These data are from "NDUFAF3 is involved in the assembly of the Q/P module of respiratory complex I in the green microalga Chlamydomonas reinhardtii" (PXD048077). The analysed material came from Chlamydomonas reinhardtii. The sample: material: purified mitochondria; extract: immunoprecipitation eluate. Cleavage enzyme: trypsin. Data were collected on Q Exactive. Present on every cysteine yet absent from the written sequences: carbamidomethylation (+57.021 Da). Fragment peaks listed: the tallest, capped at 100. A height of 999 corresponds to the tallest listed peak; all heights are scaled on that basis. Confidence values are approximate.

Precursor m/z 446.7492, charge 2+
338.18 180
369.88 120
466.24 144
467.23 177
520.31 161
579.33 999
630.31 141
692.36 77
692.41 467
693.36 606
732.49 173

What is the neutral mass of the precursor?
891.484 Da, where the mass equals 2 times (m/z − 1.00728).

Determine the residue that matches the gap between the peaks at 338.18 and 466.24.
The interval measures 128.06 and matches glutamine (Q), residue mass 128.06.

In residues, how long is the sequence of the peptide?
It has 7 residues.

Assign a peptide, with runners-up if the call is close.
EALLQYR
Probability: 99%
Not ruled out: none

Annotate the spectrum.
338.18 = y2 | 466.24 = y3 | 579.33 = y4 | 692.41 = y5

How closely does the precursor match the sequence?
Computed m/z 446.7480, giving +2.7 ppm error.

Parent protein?
Eukaryotic translation initiation factor 3 subunit A (CHLRE_13g564250v5, A0A2K3CZ51), residues 76 to 82.

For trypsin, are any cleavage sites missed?
Zero missed sites.